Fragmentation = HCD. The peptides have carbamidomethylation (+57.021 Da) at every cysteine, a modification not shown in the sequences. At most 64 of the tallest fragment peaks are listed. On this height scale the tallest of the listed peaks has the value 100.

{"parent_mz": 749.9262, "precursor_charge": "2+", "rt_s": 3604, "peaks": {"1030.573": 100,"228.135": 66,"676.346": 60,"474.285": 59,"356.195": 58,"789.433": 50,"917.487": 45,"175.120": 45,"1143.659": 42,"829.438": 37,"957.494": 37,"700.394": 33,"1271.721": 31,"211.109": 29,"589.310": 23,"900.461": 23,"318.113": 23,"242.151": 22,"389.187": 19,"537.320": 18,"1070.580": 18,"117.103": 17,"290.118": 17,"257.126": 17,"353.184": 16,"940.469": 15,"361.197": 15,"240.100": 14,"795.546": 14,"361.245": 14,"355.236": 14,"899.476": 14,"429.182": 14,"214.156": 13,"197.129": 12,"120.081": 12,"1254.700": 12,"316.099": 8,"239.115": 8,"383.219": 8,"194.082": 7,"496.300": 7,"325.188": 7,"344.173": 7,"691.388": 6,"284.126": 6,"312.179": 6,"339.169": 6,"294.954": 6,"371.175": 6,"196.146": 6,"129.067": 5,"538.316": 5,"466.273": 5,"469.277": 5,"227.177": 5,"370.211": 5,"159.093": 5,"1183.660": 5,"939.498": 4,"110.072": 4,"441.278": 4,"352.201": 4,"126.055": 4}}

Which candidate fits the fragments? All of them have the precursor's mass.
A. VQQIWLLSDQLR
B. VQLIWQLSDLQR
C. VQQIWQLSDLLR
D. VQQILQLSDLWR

The answer is D. b and y ions that find a matching peak: 8 for A, 4 for B, 8 for C and 14 for D.

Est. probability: 99%
Peaks accounted for: {"y1": 175.120, "y2": 361.197, "y3": 474.285, "y4": 589.310, "y5": 676.346, "y6": 789.433, "y7": 917.487, "y8": 1030.573, "y9": 1143.659, "y10": 1271.721, "y11(2+)": 700.394, "b2": 228.135, "b3": 356.195, "b4": 469.277, "y2-17": 344.173, "y7-18": 899.476, "y7-17": 900.461, "y10-17": 1254.700, "y11-18(2+)": 691.388, "b2-17": 211.109, "b3-17": 339.169, "int. QI-28": 214.156, "int. IL": 227.177, "int. QI": 242.151, "int. QQ": 257.126, "int. QIL": 355.236, "int. QQI": 370.211, "imm. W": 159.093}